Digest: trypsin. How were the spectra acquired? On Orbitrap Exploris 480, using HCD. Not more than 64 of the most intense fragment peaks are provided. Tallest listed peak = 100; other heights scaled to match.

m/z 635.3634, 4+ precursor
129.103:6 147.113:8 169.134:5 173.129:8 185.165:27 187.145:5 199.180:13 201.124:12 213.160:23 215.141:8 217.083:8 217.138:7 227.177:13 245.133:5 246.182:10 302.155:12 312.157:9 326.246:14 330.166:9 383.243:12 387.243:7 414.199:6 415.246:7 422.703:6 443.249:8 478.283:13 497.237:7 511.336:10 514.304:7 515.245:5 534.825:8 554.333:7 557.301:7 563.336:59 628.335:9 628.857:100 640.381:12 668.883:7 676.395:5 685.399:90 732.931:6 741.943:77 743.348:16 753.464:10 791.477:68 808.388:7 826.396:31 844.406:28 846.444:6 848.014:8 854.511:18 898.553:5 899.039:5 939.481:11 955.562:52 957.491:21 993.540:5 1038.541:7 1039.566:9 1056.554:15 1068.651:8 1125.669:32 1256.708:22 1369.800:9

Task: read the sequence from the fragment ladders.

The neutral mass calculated from the precursor m/z 635.3634 and charge 4+ is 2537.424 Da.

From the C-terminus, the y series, with water plus one proton (19.018) as its origin:
y1 147.113: +128.095 = K
y2 246.182: +99.069 = V
y3 383.243: +137.061 = H
y4 511.336: +128.093 = K
y5 640.381: +129.045 = E
y6 753.464: +113.083 = L/I
y7 854.511: +101.047 = T
y8 955.562: +101.051 = T
y9 1068.651: +113.089 = L/I
y10 1125.669: +57.018 = G
y11 1256.708: +131.039 = M
y12 1369.800: +113.092 = L/I
Last y ion to MH+: 1168.63 = an unread stretch

b series, read from the N-terminus, starting from a proton (1.007):
b2 201.124: +200.117 = a mass that would fit L/I + S, or T + V
b3 330.166: +129.042 = E
b4 443.249: +113.083 = L/I
b5 557.301: +114.052 = N
b6 628.335: +71.034 = A
b8 844.406: +216.071 = a mass that would fit D + T, or E + S
b9 957.491: +113.085 = L/I
b10 1056.554: +99.063 = V

Joining the ladders at b 1056.554 and y 1369.800: 113.09 = L/I

What the steps support is (200.117 Da)ELNA(216.071 Da)LVLLMGLTTLEKHVK; they leave the rest open. Leu and Ile weigh the same, so both are written L.

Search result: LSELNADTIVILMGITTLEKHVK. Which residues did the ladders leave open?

200.117: LS, 200.116 by calculation
216.071: DT, 216.075 by calculation
The whole peptide comes to 2537.414 Da, against 2537.424 measured.

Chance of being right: 0.99
Interpreted peaks: y1-H2O at 129.103; y1 at 147.113; a2 at 173.129; internal IV-CO at 185.165; internal TI-CO at 187.145; internal IL-CO at 199.180; b2 at 201.124; internal IV at 213.160; internal TI at 215.141; internal SE at 217.083; internal LM-CO at 217.138; internal IL at 227.177; internal LM at 245.133; y2 at 246.182; internal LMG at 302.155; b3-H2O at 312.157; internal IVI at 326.246; b3 at 330.166; y3 at 383.243; internal LNAD at 414.199; b4 at 443.249; y8²⁺ at 478.283; y4 at 511.336; y9²⁺ at 534.825; y10-H2O²⁺ at 554.333; b5 at 557.301; y10²⁺ at 563.336; b6 at 628.335; y11²⁺ at 628.857; y5 at 640.381; y12-H2O²⁺ at 676.395; y12²⁺ at 685.399; y13-H2O²⁺ at 732.931; y13²⁺ at 741.943; y6 at 753.464; y14²⁺ at 791.477; b8-H2O at 826.396; b8 at 844.406; y15²⁺ at 848.014; y7 at 854.511; y16²⁺ at 898.553; b9-H2O at 939.481; y8 at 955.562; b9 at 957.491; b10-H2O at 1038.541; b10 at 1056.554; y9 at 1068.651; y10 at 1125.669; y11 at 1256.708; y12 at 1369.800